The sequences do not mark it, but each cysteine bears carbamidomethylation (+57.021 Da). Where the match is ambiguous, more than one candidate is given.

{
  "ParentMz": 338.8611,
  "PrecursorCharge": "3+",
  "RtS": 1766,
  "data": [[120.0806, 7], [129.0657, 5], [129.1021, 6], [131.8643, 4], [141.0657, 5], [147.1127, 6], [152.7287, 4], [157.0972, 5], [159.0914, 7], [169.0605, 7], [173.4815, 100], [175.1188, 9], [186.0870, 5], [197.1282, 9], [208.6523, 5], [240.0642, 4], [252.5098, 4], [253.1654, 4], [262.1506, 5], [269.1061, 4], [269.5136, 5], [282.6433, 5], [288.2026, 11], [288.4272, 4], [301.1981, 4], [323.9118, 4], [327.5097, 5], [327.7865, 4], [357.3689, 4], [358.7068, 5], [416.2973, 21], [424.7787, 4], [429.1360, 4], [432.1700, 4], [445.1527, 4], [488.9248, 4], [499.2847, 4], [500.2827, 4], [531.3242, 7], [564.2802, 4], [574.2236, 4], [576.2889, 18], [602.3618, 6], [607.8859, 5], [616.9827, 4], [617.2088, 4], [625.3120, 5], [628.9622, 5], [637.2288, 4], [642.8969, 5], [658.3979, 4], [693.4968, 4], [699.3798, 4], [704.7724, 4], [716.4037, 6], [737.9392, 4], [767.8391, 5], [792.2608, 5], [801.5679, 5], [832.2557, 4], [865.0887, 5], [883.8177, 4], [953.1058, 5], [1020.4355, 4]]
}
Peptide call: QQQVDKIR
How sure: 0.90
PTMs: none
Molecular formula: C42H75N15O14
Theoretical neutral mass: 1013.5618 Da
Precursor mass error: -0.3 ppm
Share of listed intensity explained: 12%
Cleavages seen: 4 of 7
From protein: Calponin-homology (CH) domain-containing protein (CHLRE_16g680232v5, A0A2K3CU18)
Protein's organism: Chlamydomonas reinhardtii
Neutral mass: 1013.561 Da
Annotation:
- y1, 175.1188
- y3++, 208.6523
- y2, 288.2026
- y3, 416.2973
- y4, 531.3242

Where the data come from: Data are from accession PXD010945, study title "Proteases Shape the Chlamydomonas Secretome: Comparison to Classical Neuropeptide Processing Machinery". The sample material stems from Chlamydomonas reinhardtii. Experimental condition: material: soluble secretome of mating gametes; extract: SDS-PAGE gel slice, tryptic digest. The peptides come from proteins digested with trypsin. Instrument: Orbitrap Fusion; fragmentation: HCD.